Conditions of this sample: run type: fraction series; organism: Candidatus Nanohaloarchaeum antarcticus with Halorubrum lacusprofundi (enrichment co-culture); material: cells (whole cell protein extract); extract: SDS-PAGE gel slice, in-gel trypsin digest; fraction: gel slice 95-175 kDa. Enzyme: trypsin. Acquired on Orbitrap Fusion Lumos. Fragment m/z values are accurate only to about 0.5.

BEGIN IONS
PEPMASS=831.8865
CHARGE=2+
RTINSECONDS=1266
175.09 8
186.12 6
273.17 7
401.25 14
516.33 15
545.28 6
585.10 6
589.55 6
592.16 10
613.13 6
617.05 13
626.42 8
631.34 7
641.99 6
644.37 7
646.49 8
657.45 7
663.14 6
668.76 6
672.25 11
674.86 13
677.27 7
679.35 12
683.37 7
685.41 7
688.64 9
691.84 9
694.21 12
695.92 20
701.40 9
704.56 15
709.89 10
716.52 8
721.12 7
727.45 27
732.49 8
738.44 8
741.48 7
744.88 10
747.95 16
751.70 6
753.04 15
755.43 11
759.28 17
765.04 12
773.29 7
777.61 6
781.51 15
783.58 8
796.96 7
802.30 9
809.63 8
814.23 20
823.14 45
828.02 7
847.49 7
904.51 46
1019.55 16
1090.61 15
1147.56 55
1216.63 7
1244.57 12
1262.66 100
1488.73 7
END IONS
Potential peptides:
#1 TGGGKN[+0.9840]GADGSNTAALDR	0.99
Modifications: deamidation on N6
Molecular formula: C64H107N23O29
Monoisotopic mass: 1661.7605 Da
Matched intensity: 53%
Bonds covered: 11 of 17
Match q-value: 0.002
Annotation: 175.09 y(1) | 646.49 y(6) | 847.49 y(8) | 904.51 y(9) | 1019.55 y(10) | 1090.61 y(11) | 1147.56 y(12) | 1262.66 y(13) | 695.92 y(14)^2 | 753.04 y(16)^2 | 781.51 y(17)^2 | 401.25 b(5) | 516.33 b(6) | 644.37 b(8) | 759.28 b(9) | 1488.73 b(17) | 744.88 b(17)^2 | 1244.57 y(13)-H2O | 626.42 b(8)-H2O | 741.48 b(9)-H2O | 823.14 p-H2O^2